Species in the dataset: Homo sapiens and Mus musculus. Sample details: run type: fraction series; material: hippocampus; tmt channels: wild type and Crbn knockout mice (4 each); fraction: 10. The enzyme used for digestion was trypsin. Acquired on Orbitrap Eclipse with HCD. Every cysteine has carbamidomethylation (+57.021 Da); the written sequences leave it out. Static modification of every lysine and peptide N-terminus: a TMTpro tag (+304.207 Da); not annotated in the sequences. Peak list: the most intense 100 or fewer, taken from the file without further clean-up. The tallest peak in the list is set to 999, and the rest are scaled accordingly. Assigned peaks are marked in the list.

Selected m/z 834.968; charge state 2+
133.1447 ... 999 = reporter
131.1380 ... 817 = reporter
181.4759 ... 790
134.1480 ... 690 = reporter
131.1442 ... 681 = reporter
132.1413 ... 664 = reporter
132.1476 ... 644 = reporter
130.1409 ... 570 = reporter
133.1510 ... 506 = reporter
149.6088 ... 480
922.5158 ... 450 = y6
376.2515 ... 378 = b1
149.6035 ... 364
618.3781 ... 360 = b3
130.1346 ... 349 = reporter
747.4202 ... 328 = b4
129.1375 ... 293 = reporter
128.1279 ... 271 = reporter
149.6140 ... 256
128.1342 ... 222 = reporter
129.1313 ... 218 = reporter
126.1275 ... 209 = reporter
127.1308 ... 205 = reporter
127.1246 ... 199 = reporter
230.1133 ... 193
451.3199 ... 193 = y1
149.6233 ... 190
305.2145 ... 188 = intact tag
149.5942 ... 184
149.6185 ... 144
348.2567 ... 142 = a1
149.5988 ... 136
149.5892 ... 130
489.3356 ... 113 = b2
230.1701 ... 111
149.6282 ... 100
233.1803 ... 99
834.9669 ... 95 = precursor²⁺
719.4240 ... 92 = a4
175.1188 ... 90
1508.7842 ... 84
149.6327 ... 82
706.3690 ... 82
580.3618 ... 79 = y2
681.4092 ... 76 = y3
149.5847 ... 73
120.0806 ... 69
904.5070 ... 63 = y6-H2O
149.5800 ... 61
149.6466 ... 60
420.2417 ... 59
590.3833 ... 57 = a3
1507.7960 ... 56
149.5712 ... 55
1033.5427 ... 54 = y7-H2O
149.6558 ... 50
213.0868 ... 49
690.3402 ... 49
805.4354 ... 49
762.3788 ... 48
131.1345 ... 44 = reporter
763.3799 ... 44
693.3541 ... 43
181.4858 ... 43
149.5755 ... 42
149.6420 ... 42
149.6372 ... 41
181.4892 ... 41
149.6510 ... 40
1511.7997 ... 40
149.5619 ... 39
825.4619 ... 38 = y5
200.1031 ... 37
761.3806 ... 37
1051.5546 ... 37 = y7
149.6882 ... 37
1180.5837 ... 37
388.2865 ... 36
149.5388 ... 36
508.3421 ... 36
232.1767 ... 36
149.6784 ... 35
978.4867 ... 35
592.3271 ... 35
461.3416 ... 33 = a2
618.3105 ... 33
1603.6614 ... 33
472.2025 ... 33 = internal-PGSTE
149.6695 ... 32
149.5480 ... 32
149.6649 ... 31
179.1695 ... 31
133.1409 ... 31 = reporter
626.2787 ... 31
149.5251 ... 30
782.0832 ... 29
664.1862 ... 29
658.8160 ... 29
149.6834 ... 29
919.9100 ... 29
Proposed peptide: ALEEPGSTEK
Certainty: 0.99
Mods: only the fixed ones | Calculated monoisotopic mass: 1667.9227 Da | Share of listed intensity explained: 66% | Cleavages seen: 8 of 9 | Protein: MKIAA3013 protein (Scaf11, Q6ZPE9) | Protein positions: 1451-1460 | Precursor neutral mass: 1667.921 Da